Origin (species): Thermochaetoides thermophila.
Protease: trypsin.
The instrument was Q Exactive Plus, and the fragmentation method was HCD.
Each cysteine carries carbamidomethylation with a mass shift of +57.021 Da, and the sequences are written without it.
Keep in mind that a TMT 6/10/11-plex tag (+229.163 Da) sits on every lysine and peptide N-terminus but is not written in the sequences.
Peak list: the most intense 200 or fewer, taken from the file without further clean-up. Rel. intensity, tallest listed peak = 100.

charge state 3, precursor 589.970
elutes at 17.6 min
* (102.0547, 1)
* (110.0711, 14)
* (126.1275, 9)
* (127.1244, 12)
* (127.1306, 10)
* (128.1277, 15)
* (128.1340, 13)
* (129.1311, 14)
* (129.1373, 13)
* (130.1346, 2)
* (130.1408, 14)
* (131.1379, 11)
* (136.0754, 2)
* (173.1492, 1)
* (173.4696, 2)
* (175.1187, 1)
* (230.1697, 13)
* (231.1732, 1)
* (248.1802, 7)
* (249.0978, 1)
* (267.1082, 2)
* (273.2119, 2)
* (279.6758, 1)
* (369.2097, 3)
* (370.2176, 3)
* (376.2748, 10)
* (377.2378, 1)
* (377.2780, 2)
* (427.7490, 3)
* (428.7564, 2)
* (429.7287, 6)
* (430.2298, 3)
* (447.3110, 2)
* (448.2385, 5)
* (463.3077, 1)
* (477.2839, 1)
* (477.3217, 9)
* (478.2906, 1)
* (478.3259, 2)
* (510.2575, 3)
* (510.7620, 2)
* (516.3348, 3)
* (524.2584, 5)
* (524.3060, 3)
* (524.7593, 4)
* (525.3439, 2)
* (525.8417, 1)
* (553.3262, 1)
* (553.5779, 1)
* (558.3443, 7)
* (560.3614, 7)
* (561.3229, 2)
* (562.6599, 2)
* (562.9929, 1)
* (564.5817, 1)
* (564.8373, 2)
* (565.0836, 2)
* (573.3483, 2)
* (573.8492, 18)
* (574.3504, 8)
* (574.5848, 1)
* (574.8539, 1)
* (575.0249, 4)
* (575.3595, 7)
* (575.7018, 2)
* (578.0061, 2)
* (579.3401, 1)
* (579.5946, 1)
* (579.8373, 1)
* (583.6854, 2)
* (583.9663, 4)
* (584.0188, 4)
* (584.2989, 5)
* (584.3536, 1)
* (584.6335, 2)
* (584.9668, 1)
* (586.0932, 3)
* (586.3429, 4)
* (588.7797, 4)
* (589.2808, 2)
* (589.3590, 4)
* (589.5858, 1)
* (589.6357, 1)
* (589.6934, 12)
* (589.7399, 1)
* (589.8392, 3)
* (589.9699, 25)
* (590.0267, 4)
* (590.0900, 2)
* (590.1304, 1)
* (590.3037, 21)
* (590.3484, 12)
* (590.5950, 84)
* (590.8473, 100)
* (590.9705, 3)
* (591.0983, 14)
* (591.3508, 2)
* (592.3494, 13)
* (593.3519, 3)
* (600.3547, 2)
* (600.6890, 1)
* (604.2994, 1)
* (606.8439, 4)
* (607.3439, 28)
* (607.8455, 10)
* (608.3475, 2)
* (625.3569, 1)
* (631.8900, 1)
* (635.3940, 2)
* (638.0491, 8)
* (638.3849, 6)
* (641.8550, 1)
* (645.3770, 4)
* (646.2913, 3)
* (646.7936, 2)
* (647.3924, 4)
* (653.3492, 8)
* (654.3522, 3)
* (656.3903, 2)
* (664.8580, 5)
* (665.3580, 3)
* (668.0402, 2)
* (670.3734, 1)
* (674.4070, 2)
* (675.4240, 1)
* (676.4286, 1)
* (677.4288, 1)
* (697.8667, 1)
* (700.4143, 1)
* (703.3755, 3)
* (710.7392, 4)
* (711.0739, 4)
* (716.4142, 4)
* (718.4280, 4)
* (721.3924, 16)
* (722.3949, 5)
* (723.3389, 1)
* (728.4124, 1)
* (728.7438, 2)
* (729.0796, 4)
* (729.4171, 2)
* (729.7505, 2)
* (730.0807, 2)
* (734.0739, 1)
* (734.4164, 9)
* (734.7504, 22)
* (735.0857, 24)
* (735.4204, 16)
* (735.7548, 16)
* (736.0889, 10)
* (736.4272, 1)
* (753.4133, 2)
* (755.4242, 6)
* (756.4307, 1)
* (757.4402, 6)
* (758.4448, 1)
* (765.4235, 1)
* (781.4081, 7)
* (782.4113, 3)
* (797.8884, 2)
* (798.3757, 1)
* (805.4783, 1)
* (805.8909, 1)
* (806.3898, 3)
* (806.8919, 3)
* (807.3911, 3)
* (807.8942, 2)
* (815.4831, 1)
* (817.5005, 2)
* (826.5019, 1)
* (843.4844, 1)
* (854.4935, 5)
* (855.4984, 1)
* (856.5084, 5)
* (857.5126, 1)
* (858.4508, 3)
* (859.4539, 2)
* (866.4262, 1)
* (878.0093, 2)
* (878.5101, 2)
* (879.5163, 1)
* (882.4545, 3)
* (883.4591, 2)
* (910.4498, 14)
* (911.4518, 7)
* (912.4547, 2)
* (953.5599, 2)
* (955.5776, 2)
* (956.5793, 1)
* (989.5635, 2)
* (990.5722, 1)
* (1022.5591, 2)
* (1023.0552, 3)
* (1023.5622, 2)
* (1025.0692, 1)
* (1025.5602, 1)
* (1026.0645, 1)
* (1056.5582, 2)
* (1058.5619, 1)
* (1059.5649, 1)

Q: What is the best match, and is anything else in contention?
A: FFEQEHEDTK
How sure: near certain, 99%
Could also be: none

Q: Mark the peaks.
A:
| m/z | ion |
|---|---|
| 102.0547 | E immonium |
| 110.0711 | H immonium |
| 126.1275 | reporter |
| 127.1244 | reporter |
| 127.1306 | reporter |
| 128.1277 | reporter |
| 128.1340 | reporter |
| 129.1311 | reporter |
| 129.1373 | reporter |
| 130.1346 | reporter |
| 130.1408 | reporter |
| 131.1379 | reporter |
| 230.1697 | whole tag |
| 231.1732 | whole tag iso1 |
| 376.2748 | y1 |
| 377.2378 | b1 |
| 377.2780 | y1 iso1 |
| 429.7287 | y5++ |
| 430.2298 | y5++ iso1 |
| 477.3217 | y2 |
| 478.3259 | y2 iso1 |
| 524.2584 | b6++ |
| 524.3060 | b2 |
| 524.7593 | b6++ iso1 |
| 583.9663 | precursor-H2O+++ |
| 584.2989 | precursor-NH3+++ |
| 584.6335 | precursor-NH3+++ iso1 |
| 584.9668 | precursor-NH3+++ iso2 |
| 589.9699 | precursor+++ |
| 592.3494 | y3 |
| 593.3519 | y3 iso1 |
| 625.3569 | a3 |
| 646.2913 | b8++ |
| 646.7936 | b8++ iso1 |
| 653.3492 | b3 |
| 654.3522 | b3 iso1 |
| 703.3755 | y4-H2O |
| 721.3924 | y4 |
| 722.3949 | y4 iso1 |
| 753.4133 | a4 |
| 781.4081 | b4 |
| 782.4113 | b4 iso1 |
| 858.4508 | y5 |
| 859.4539 | y5 iso1 |
| 882.4545 | a5 |
| 883.4591 | a5 iso1 |
| 910.4498 | b5 |
| 911.4518 | b5 iso1 |
| 912.4547 | b5 iso2 |

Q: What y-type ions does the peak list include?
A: y1, y2, y3, y4 and y5.

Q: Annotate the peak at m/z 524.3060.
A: The annotation at m/z 524.3060 is b2, which stands for the first 2 residues (FF), charge 1+.

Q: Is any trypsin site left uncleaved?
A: No, none.